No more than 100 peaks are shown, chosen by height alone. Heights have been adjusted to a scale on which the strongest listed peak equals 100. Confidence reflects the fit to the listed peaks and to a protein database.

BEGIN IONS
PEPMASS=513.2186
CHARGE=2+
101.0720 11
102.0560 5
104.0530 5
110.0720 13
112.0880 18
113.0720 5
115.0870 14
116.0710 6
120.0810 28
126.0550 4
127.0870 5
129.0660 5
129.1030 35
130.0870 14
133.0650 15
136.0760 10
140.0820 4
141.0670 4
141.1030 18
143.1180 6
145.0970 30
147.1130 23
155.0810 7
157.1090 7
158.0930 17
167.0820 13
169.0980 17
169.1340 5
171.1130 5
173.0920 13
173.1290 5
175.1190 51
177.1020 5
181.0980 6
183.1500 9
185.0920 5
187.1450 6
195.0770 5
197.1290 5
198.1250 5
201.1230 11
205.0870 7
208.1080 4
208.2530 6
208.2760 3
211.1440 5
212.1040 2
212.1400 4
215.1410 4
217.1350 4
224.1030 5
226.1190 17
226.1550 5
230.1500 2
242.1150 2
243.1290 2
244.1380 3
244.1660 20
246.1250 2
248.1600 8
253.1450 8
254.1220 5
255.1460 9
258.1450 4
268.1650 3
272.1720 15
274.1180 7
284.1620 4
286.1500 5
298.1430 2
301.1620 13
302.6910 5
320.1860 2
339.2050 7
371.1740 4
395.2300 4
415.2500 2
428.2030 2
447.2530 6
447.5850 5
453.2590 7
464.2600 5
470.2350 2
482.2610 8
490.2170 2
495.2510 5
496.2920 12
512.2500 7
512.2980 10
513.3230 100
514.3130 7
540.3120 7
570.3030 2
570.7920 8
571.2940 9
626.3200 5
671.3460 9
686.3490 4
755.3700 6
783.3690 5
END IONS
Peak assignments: 147.1130 y1+ +K, 248.1600 y2+ +T, 395.2300 y3+ +F, 482.2610 y4+ +S, 686.3490 y6+ +GF, 173.0920 b2+ +TA, 129.1030 y1-H2O+, 130.0870 y1-NH3+, 230.1500 y2-H2O+, 755.3700 y7-H3PO4+, 155.0810 b2-H2O+, 242.1150 b3-H3PO4+, 145.0970 a2+, 120.0810 immonium F
Putative peptide: TAS(+79.97)GFSFTK (prob. 0.90); T(+79.97)ASGFSFTK (prob. 0.10)
These differ only in where the modification sits.
Modified residues: phosphorylation on S3
Formula: C43H65N10O17P
Explained intensity: 20%
Bond coverage: 6 of 8
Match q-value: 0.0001
Protein match: Uncharacterized protein (NCU00906, Q7SCV0)
Location: 388-396
Species: Neurospora crassa
Stretches of unproven order: T1-A2, G4-F5

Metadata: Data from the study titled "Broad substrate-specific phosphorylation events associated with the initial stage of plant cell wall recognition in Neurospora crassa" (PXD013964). Biological source: Neurospora crassa. Recorded for this sample: strain: FGSC 2489; genotype: wild type; medium: Vogel's salts, pre-grown on 2% sucrose; treatment: D-glucose; dose: 2 mM; time: 2 minute; extract: IMAC phosphopeptide enrichment. Proteins were proteolysed with trypsin. The instrument used was Q Exactive.